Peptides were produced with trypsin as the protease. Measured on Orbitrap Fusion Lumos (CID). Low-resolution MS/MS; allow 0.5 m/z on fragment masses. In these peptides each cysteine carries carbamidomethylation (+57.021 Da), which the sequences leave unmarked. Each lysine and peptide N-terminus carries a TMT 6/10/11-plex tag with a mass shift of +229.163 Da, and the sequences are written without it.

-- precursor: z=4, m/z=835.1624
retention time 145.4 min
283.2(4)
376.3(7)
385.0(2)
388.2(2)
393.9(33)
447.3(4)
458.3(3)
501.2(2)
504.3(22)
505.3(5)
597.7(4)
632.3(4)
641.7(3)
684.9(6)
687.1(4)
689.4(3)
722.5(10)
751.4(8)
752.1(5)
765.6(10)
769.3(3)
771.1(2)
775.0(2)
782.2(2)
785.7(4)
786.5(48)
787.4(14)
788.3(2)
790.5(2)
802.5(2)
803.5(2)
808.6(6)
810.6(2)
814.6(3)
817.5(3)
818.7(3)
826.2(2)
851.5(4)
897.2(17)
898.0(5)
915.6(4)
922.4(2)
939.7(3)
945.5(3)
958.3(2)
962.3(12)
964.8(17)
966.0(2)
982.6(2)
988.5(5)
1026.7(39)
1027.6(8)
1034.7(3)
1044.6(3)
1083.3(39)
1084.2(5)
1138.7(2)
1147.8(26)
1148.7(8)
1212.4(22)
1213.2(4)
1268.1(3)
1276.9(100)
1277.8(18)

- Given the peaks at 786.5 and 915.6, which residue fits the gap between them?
  Spacing 129.1 -> glutamate (E), residue mass 129.0.

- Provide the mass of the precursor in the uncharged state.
  The m/z less the proton mass (1.00728), all multiplied by 4, is 3336.620 Da.

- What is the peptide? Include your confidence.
  VTEGTIREEQEYEEELEEEPGQGAK, probability 99%

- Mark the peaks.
  376.3 y1, 393.9 y6²⁺, 447.3 y2, 458.3 y7²⁺, 504.3 y3, 505.3 y3+i, 632.3 y4, 687.1 b10²⁺, 751.4 b11²⁺, 786.5 y6, 787.4 y6+i, 915.6 y7, 962.3 b14²⁺, 1026.7 b15²⁺, 1044.6 y8, 1083.3 b16²⁺, 1147.8 b17²⁺, 1212.4 b18²⁺, 1276.9 b19²⁺

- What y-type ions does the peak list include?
  y1, y2, y3, y4, y6, y7 and y8.

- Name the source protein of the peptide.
  Erythrocyte membrane protein band 4.1-like 2 (Epb41l2, A0A0G2K162), residues 805 to 829.

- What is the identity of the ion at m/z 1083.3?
  Ion b16²⁺ is the peak at m/z 1083.3: the first 16 residues (VTEGTIREEQEYEEEL), charge 2+.